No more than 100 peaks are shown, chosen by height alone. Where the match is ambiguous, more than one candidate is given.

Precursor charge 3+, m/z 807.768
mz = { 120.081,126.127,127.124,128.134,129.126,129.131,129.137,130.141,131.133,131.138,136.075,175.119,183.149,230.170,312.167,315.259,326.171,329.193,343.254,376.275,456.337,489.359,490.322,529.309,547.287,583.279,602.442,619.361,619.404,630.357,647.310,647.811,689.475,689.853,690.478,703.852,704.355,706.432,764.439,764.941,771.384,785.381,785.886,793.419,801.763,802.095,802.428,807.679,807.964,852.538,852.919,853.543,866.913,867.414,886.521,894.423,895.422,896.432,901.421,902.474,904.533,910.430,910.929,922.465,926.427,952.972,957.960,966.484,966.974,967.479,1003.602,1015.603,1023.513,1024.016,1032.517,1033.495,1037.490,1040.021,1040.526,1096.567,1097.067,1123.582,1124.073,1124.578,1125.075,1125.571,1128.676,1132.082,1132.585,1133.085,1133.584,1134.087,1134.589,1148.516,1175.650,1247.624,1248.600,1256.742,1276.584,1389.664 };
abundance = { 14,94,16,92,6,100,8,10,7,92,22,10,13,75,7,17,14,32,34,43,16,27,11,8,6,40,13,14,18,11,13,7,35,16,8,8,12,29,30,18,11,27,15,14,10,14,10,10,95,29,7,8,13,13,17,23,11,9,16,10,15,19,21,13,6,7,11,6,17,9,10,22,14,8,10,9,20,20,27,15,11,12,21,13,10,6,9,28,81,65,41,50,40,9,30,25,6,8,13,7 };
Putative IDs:
- (tmt)-LFEC(cam)DRDQLYYSLLK(tmt) [firm, 99%]
Modified residues: a TMT 6/10/11-plex tag on the N-terminus, carbamidomethylation on C4 and a TMT 6/10/11-plex tag on K15; Share of listed intensity explained: 60%; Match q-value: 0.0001; Observed mass: 2420.282 Da
Fragment annotation: 120.081 -> F immonium, 126.127 -> reporter ion, 127.124 -> reporter ion, 128.134 -> reporter ion, 129.126 -> reporter ion, 129.131 -> reporter ion, 129.137 -> reporter ion, 130.141 -> reporter ion, 131.133 -> reporter ion, 131.138 -> reporter ion, 136.075 -> Y immonium, 230.170 -> cleaved tag, 315.259 -> a1, 343.254 -> b1, 376.275 -> y1, 489.359 -> y2, 490.322 -> b2, 583.279 -> b7 2+, 602.442 -> y3, 619.361 -> b3, 647.310 -> b8 2+, 647.811 -> b8 2+ M+1, 689.475 -> y4, 690.478 -> y4 M+1, 703.852 -> b9 2+, 704.355 -> b9 2+ M+1, 764.439 -> y10 2+, 764.941 -> y10 2+ M+1, 785.381 -> b10 2+, 785.886 -> b10 2+ M+1, 801.763 -> parent-H2O 3+, 802.095 -> parent-H2O 3+ M+1, 802.428 -> parent-H2O 3+ M+2, 852.538 -> y5, 853.543 -> y5 M+1, 866.913 -> b11 2+, 867.414 -> b11 2+ M+1, 894.423 -> b5, 895.422 -> b5 M+1, 896.432 -> b5 M+2, 901.421 -> b12-H2O 2+, 910.430 -> b12 2+, 910.929 -> b12 2+ M+1, 957.960 -> b13-H2O 2+, 966.484 -> y13 2+, 966.974 -> b13 2+, 967.479 -> b13 2+ M+1, 1015.603 -> y6, 1023.513 -> b14 2+, 1024.016 -> b14 2+ M+1, 1032.517 -> b6-H2O, 1033.495 -> b6-NH3, 1040.021 -> y14 2+, 1040.526 -> y14 2+ M+1, 1128.676 -> y7, 1148.516 -> b7-NH3, 1256.742 -> y8, 1276.584 -> b8-NH3, 1389.664 -> b9-NH3
Likely co-fragmented peptide: (tmt)-IIYSPTVGDPIDEYTTVPGR/3 at m/z 808.10, with 175.119 -> y1, 329.193 -> y3, 456.337 -> b2, 529.309 -> y5, 619.404 -> b3, 630.357 -> y6, 706.432 -> b4, 793.419 -> y7, 904.533 -> b6, 922.465 -> y8, 1003.602 -> b7, 1037.490 -> y9, 1175.650 -> b9, 1247.624 -> y11

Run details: organism=Felis catus. Sample details: material: kidney medulla. The peptides result from digestion with trypsin. Tandem mass spectra were obtained on Orbitrap Fusion Lumos.